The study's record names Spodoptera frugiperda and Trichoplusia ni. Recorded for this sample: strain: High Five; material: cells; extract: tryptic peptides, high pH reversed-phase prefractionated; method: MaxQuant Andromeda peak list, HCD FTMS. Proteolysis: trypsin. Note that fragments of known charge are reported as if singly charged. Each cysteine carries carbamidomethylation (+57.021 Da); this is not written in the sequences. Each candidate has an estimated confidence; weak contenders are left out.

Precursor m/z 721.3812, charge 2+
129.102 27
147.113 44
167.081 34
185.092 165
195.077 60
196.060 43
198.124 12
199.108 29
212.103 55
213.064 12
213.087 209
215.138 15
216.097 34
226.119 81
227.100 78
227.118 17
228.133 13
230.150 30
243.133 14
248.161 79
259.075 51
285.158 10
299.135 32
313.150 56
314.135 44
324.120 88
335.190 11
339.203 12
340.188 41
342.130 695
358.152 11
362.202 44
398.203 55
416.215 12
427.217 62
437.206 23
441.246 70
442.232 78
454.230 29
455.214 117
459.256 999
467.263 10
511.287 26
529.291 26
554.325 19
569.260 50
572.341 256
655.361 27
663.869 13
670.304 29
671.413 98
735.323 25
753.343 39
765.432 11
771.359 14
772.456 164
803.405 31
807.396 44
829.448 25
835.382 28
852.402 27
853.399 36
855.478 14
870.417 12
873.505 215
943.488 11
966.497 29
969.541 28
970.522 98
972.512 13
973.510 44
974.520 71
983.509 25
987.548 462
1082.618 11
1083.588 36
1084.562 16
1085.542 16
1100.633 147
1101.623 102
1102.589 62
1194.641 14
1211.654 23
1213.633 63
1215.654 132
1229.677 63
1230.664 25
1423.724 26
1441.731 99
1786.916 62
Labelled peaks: y1 +K 147.11, y2 +T 248.16, y3 +N 362.20, y4 +P 459.26, y5 +L 572.34, y6 +V 671.41, y7 +T 772.46, y8 +T 873.51, y9 +N 987.55, y10 +L 1100.63, y11 +E 1229.68, y12(2+) +P 663.87, b2 +DP 213.09, b3 +E 342.13, b4 +L 455.21, b5 +N 569.26, b6 +T 670.30, b7 +T 771.36, b8 +V 870.42, b9 +L 983.51, y1-H2O 129.10, y2-H2O 230.15, y4-H2O 441.25, y4-NH3 442.23, y5-H2O 554.33, y9-H2O 969.54, y9-NH3 970.52, y10-H2O 1082.62, y11-H2O 1211.65, y12-NH3(2+) 655.36, b2-H2O 195.08, b3-H2O 324.12, b4-H2O 437.21, b7-H2O 753.34, b8-H2O 852.40, b8-NH3 853.40, a2 185.09, a3 314.14, a4 427.22, internal-PN 212.10, internal-EL-CO 215.14, internal-NT 216.10, internal-LN 228.13, internal-EL 243.13, internal-PNT 313.15, internal-PEL 340.19, internal-NTTV 416.22, internal-PELN 454.23
Suggested sequence: DPELNTTVLPNTK 99%
Monoisotopic mass: 1440.7460 Da; Precursor mass error: +1.3 ppm; Intensity explained: 76%; Backbone bonds with an ion: 12 of 12; Taxon: Trichoplusia ni; Observed mass: 1440.748 Da; Residues the ladder does not order: none